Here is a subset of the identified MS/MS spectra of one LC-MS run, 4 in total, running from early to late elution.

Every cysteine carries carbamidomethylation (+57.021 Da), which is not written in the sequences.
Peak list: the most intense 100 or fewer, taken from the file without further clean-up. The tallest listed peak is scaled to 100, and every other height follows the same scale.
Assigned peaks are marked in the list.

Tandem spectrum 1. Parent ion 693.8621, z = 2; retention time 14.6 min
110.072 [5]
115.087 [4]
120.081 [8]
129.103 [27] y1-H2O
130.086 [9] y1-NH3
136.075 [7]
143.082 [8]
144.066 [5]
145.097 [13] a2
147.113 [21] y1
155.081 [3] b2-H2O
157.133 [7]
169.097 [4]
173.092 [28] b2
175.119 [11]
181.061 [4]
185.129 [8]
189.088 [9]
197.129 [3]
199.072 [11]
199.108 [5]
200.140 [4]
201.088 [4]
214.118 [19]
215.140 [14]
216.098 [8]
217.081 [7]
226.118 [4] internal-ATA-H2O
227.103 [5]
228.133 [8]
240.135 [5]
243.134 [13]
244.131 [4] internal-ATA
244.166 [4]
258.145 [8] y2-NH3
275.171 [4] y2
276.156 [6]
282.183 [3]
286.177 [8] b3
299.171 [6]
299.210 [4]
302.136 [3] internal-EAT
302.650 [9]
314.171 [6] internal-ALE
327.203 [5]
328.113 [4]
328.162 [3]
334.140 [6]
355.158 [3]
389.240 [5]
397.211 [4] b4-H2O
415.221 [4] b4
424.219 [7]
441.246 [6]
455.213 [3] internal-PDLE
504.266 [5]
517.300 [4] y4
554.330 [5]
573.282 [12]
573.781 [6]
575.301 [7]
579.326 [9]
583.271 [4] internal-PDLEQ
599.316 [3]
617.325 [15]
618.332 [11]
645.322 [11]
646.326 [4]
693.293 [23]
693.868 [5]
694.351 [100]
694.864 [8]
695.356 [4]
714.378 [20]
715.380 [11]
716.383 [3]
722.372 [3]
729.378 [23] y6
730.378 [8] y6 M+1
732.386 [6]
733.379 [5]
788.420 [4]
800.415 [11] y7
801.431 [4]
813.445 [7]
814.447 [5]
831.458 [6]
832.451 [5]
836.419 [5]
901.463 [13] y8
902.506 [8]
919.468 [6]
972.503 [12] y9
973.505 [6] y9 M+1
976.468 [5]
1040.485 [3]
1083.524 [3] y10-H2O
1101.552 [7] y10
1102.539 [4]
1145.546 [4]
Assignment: TALEATAPDLEQK, very strong, 99%
Bonds covered: 9 of 12
Source protein: Xylulose kinase (LOC100845058, I1GRV1)
Protein positions: 235-247
Probably mixed in: AAALNIVPTSTGAAK, 2+, precursor 692.90. Ions: 143.082 b2, 214.118 b3, 327.203 b4, 441.246 b5, 554.330 b6, 732.386 y8, 831.458 y9

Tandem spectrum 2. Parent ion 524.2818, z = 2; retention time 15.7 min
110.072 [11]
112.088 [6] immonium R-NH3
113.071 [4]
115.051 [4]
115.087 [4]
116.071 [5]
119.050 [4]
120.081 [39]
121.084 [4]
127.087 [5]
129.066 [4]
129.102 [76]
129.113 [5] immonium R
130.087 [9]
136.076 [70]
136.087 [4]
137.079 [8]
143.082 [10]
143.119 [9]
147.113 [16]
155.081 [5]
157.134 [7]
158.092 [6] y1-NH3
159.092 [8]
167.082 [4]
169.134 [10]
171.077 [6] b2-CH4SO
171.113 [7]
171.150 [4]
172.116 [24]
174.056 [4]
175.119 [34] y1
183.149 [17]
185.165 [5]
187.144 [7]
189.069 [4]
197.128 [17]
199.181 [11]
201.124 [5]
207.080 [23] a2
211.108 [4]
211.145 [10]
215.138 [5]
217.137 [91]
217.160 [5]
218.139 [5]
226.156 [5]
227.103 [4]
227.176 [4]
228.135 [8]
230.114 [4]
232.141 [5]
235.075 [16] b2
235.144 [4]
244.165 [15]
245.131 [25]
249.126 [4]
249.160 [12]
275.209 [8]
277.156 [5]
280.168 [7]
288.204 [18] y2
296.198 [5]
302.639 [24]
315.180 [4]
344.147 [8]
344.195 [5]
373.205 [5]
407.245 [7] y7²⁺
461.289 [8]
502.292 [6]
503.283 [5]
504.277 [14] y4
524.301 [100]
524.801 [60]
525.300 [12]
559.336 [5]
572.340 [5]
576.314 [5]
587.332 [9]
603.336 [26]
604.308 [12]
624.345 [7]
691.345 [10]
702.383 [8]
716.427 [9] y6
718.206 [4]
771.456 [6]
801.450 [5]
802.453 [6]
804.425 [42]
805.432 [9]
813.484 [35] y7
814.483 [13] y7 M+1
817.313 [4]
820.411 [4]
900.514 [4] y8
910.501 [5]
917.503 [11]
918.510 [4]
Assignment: M[+15.9949]SPLVSELR, very strong, 99%
Bonds covered: 6 of 8

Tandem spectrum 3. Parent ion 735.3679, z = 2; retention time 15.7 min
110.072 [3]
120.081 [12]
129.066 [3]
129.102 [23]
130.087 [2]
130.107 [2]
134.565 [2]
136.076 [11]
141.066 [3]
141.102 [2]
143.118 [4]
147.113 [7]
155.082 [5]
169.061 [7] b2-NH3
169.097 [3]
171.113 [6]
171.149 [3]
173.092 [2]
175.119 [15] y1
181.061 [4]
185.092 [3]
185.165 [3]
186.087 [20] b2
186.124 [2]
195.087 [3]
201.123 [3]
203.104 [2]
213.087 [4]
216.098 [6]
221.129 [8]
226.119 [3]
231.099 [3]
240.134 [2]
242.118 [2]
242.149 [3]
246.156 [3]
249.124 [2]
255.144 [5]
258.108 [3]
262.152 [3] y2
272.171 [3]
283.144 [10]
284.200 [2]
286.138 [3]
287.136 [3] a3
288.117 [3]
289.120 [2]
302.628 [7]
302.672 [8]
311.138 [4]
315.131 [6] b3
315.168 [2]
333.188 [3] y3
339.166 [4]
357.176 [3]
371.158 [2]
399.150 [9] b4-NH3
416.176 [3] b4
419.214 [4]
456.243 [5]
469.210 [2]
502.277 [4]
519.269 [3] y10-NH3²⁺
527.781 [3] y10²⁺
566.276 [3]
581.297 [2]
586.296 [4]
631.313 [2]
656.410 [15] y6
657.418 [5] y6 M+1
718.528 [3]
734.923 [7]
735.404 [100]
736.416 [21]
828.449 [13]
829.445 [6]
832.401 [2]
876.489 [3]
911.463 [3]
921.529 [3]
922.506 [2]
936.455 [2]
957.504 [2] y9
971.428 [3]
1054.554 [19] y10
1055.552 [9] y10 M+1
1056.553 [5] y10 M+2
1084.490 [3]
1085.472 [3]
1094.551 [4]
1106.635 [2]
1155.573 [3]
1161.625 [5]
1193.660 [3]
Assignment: GQETPGEDPLLASR, very strong, 98%
Bonds covered: 8 of 13
Source protein: Fibronectin type III-like domain-containing protein (LOC100820868, A0A0Q3EAL0)
Protein positions: 178-191

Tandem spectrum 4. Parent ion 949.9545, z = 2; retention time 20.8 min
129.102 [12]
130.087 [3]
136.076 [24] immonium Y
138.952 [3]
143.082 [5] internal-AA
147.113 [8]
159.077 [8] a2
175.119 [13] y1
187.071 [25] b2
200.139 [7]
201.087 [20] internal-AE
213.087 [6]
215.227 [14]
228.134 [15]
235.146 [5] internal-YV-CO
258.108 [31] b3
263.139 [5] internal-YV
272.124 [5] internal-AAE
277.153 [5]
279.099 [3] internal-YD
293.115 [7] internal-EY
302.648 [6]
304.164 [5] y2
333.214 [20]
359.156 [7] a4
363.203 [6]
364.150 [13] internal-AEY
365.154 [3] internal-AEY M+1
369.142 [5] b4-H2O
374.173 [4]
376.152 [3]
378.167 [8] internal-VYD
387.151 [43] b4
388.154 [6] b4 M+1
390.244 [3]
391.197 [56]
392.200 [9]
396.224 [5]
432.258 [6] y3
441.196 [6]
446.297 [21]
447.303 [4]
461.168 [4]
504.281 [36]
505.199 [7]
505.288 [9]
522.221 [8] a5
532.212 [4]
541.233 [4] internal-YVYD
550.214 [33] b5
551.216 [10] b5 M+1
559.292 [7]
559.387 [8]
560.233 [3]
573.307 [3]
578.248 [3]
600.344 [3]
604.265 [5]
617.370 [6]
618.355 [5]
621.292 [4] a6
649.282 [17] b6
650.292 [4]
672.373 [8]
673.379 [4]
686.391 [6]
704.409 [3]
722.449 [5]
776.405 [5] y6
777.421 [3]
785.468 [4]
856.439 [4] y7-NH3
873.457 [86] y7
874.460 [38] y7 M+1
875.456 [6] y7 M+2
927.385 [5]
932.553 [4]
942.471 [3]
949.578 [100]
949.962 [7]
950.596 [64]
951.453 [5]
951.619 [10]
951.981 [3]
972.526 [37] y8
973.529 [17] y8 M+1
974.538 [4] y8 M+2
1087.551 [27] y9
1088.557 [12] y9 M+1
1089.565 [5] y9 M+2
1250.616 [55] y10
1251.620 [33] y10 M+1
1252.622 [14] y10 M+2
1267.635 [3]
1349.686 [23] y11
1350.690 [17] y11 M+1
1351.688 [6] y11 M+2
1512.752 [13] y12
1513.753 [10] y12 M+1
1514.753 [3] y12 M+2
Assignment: DAAEYVYDVPGTWKER, very strong, 99%
Bonds covered: 12 of 15
Source protein: PsbP C-terminal domain-containing protein (LOC100843794, I1I8E7)
Protein positions: 98-113

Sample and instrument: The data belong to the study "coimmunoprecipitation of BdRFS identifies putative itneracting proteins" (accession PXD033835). Species: Brachypodium distachyon. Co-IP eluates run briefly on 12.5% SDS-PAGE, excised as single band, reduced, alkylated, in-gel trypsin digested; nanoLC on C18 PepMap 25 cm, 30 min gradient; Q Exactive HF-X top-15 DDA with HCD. Sample details: material: leaf; health: healthy; extract: co-immunoprecipitation eluate, in-gel trypsin digest. Peptides were produced with trypsin as the protease. Precursors were fragmented using HCD.